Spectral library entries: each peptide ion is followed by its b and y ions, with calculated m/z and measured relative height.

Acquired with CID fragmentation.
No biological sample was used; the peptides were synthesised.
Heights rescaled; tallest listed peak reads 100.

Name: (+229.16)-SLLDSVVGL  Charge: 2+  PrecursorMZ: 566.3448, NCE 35
189.123 11 y2
288.192 34 y3
474.292 3 y5
543.370 9 b3
745.429 6 b5
844.498 100 b6
943.566 31 b7
1000.588 14 b8

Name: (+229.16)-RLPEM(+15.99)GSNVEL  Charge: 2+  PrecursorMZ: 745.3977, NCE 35
386.271 7 b1
436.747 1 b5^2+
499.355 6 b2
508.773 1 b7^2+
565.795 19 b8^2+
615.329 28 b9^2+
679.850 100 b10^2+
725.451 11 b4
765.345 2 y7
872.486 2 b5
991.440 6 y9
1016.540 1 b7
1104.524 3 y10
1130.583 2 b8
1229.651 4 b9

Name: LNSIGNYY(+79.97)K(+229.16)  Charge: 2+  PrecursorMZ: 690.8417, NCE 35
228.134 3 b2
315.166 9 b3
376.276 51 y1
428.250 4 b4
448.709 5 y4^2+
477.220 10 y5^2+
485.272 3 b5
533.762 19 y6^2+
577.278 41 y7^2+
599.315 6 b6
619.305 73 y2
634.300 13 y8^2+
762.378 5 b7
782.369 33 y3
896.412 35 y4
953.433 100 y5
1005.408 5 b8
1066.517 8 y6
1153.549 4 y7

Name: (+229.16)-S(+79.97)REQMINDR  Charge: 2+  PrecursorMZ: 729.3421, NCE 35
259.140 2 y4^2+
290.146 4 y2
324.660 1 y5^2+
388.690 5 y6^2+
397.169 13 b1
404.189 6 y3
405.689 2 b4^2+
453.211 3 y7^2+
471.209 5 b5^2+
517.273 16 y4
527.751 27 b6^2+
531.261 13 y8^2+
553.270 16 b2
584.773 34 b7^2+
642.286 31 b8^2+
648.313 59 y5
776.372 33 y6
810.371 10 b4
905.415 21 y7
941.411 6 b5
1054.495 8 b6
1061.516 10 y8
1168.538 11 b7
1283.565 100 b8